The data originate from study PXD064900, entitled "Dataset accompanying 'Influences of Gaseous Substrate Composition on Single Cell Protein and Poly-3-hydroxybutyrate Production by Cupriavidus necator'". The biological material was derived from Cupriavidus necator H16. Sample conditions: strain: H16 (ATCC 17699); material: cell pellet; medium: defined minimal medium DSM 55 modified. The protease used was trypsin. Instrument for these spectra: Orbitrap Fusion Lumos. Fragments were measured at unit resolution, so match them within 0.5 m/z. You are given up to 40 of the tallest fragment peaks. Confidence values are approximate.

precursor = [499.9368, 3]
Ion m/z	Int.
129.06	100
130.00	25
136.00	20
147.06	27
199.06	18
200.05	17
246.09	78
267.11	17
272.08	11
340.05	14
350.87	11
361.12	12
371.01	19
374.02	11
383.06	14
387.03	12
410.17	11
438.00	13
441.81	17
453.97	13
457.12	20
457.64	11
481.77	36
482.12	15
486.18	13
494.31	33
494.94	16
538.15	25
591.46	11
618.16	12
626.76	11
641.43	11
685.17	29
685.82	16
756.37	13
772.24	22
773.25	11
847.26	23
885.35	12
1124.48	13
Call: KFFDITKEQDVK (99%)
Mods: none | Elemental formula: C69H108N16O21 | Precursor mass error: +0.7 ppm | Explained intensity: 40% | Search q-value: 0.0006 | Protein match: Trigger factor (tig, Q0KBK5) | Taxon: Cupriavidus necator | Observed mass: 1496.789 Da
Fragment matches: 129.06: y1-H2O, 147.06: y1, 246.09: y2, 361.12: y3, 374.02: y6 2+ or b9-H2O 3+, 538.15: b4 or y9 2+, 618.16: y5, 626.76: b10 2+, 685.17: y11 2+, 847.26: y7